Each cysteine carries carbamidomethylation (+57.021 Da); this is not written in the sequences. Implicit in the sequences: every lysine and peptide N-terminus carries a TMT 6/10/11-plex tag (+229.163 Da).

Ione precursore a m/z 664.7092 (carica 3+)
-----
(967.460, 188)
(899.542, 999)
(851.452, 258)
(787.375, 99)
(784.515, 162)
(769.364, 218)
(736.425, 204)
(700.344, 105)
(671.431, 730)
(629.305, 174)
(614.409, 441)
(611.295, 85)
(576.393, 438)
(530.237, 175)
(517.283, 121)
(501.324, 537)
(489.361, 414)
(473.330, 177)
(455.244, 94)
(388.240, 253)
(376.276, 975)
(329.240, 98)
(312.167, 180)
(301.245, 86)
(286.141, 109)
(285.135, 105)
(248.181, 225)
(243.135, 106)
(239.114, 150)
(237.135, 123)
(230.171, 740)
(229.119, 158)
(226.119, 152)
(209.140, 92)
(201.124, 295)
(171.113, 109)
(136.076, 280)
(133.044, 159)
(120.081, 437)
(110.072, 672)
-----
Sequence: GTILGLDLQ[+0.9840]N[+0.9840]CSLK
Match confidence: 0.98
Close rivals: nothing close
Elemental formula: C81[13C]8H152N18[15N]2O28S | Precursor mass error: +2.2 ppm | Share of listed intensity explained: 65% | Backbone bonds with an ion: 11 of 13 | Protein's organism: Mus musculus | Neutral mass: 1991.106 Da
Explained peaks: 133.044: Imm-C(cam), 171.113: int LG, 201.124: int SL, 229.119: int LD, 230.171: intact tag, 243.135: int LQ[+0.9840], 286.141: int GLD, 376.276: y1, 388.240: b2, 473.330: a3, 489.361: y2, 501.324: b3, 576.393: y3, 614.409: b4, 671.431: b5, 736.425: y4, 784.515: b6, 851.452: y5, 899.542: b7

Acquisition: Species sampled: Mus musculus. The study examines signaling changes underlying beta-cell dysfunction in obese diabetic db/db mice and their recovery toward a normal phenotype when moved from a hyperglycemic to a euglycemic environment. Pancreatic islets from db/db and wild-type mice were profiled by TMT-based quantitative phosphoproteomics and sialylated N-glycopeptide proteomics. Experimental condition: strain: C57BL/6J; material: pancreatic islets.